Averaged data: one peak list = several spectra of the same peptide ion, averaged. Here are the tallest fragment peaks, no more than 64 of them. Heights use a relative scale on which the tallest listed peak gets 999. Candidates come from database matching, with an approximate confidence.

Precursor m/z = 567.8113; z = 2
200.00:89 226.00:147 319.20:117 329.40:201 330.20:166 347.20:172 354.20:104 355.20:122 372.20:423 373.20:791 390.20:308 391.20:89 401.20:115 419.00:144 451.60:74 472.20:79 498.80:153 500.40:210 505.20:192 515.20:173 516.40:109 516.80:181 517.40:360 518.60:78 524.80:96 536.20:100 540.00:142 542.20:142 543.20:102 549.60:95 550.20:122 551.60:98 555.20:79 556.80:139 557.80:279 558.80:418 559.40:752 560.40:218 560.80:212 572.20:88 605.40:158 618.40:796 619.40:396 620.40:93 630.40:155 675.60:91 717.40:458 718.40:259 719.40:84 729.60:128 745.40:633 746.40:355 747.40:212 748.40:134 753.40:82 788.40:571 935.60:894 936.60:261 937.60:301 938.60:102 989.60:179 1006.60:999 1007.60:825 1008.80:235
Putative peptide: KAFAVIDQDK
Confidence: confident, 99%
Modifications: none
Molecular formula: C51H83N13O16
Calculated monoisotopic mass: 1133.6081 Da
Matched intensity: 56%
Bonds covered: 7 of 9
Order not shown by the fragments: Q8-K10
Fragment matches: y9 at 1006.60, y8 at 935.60, y5 at 618.40, y3-NH3 or b7^2 at 373.20, b7 at 745.40, y7 at 788.40, y6 at 717.40, y3-H2O at 372.20, precursor-H2O^2 at 558.80, y5 M+1 at 619.40, b5 at 517.40, b7 M+1 at 746.40, y3 at 390.20, y8 M+1 at 936.60, y6 M+1 at 718.40, b5-NH3 at 500.40, y4 at 505.20, b3 at 347.20, b6 at 630.40, a3 at 319.20, b4-NH3 at 401.20, y3 M+1 at 391.20, b5 M+1 at 518.60

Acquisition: organism=Danio rerio. MS/MS fragmentation: CID. MS2 resolution: low (0.5 m/z tolerance).